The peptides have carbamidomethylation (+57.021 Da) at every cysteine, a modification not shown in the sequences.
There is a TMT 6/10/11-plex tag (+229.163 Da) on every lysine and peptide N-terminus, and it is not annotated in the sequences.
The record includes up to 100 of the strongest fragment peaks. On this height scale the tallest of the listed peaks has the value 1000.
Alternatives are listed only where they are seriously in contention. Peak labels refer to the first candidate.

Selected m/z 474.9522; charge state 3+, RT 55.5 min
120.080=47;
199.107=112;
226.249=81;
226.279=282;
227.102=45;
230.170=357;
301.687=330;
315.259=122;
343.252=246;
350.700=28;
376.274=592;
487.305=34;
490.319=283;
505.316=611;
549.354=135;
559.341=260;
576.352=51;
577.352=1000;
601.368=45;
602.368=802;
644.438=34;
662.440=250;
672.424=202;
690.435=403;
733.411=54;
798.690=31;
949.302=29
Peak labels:
m/z 376.274: y1
m/z 505.316: y2
m/z 602.368: y3
m/z 301.687: y3^2
m/z 733.411: y4
m/z 343.252: b1
m/z 490.319: b2
m/z 577.352: b3
m/z 690.435: b4
m/z 487.305: y2-H2O
m/z 559.341: b3-H2O
m/z 672.424: b4-H2O
m/z 315.259: a1
m/z 549.354: a3
m/z 662.440: a4
m/z 199.107: int. PE-CO
m/z 227.102: int. PE
m/z 120.080: imm(F)
m/z 230.170: whole tag
Candidate: IFSLMPEK
Reliability: confident, 99%
PTMs: only the fixed ones
Share of listed intensity explained: 91%
Protein: Small ribosomal subunit protein mS39 (PTCD3, Q96EY7)
Species: Homo sapiens
Order taken from the database: none

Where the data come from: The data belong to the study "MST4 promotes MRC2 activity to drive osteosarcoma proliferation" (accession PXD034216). The biological source of the sample is Homo sapiens. The sample: strain: SaOS-2; material: osteosarcoma cells; tmt mix: MST4 overexpression and empty vector control, three replicates each. The digesting enzyme was trypsin. MS2 spectra: HCD, acquired on Orbitrap Fusion.